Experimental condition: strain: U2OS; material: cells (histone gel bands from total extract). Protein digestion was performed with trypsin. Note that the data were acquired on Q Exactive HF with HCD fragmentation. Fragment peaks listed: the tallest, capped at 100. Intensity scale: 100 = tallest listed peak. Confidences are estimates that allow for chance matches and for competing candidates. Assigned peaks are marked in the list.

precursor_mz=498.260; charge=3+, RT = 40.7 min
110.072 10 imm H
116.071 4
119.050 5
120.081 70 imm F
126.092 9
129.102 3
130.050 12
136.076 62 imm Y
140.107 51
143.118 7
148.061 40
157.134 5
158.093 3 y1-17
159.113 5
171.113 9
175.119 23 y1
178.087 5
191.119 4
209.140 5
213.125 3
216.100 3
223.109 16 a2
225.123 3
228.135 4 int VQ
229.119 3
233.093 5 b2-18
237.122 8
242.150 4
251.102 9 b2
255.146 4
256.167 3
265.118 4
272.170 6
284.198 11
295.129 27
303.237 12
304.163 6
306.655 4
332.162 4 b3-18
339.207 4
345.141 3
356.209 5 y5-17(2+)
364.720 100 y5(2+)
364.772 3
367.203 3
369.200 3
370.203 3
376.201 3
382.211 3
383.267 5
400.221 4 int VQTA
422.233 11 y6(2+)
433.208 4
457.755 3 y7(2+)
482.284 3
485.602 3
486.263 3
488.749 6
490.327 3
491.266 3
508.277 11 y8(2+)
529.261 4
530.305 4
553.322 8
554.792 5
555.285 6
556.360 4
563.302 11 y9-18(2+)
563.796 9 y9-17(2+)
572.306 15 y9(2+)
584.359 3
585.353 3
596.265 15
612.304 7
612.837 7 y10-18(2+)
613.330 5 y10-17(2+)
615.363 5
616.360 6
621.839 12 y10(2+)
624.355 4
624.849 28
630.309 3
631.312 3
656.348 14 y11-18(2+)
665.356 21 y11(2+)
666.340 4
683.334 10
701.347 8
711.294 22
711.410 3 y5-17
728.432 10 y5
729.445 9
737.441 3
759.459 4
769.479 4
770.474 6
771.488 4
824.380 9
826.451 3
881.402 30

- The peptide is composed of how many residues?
  Residue count: 12.

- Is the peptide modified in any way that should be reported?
  The answer is no.

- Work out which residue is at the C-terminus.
  That is arginine (R).

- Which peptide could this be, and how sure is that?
  YSVQTADHRFLR - near certain

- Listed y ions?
  y1, y5, y6, y7, y8, y9, y10 and y11.

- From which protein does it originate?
  Fascin (FSCN1, Q16658), residues 186 to 197.

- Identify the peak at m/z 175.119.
  The ion observed at m/z 175.119 is y1. It represents the last residue (R), charge 1+.